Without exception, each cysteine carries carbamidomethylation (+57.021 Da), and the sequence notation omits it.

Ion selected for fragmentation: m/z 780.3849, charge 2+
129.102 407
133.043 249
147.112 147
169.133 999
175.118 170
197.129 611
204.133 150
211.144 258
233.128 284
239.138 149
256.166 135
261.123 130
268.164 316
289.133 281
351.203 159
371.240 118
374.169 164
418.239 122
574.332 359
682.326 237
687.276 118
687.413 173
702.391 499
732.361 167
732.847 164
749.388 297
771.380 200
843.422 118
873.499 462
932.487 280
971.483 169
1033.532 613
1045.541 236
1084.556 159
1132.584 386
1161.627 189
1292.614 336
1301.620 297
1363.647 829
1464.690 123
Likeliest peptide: PVACSGDWLGVRDK
Confidence in the match: near certain, 99%
PTMs: only the fixed ones
Calculated mass: 1558.7562 Da
Intensity explained: 56%
Precursor neutral mass: 1558.755 Da
Peak assignments: [(169.133, "a_2"), (1363.647, "y_12"), (197.129, "b_2"), (873.499, "y_7"), (129.102, "y_1-H2O"), (1132.584, "y_10"), (574.332, "y_5"), (1292.614, "y_11"), (268.164, "b_3"), (133.043, "Imm-C(cam)"), (682.326, "y_12^2"), (1045.541, "y_9"), (771.380, "precursor-H2O^2"), (687.413, "y_6"), (971.483, "y_8-NH3"), (147.112, "y_1"), (418.239, "y_3"), (687.276, "b_7")]

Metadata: Sample details: run type: standard. The experiment used HCD for fragmentation. No biological sample was used; the peptides were synthesised.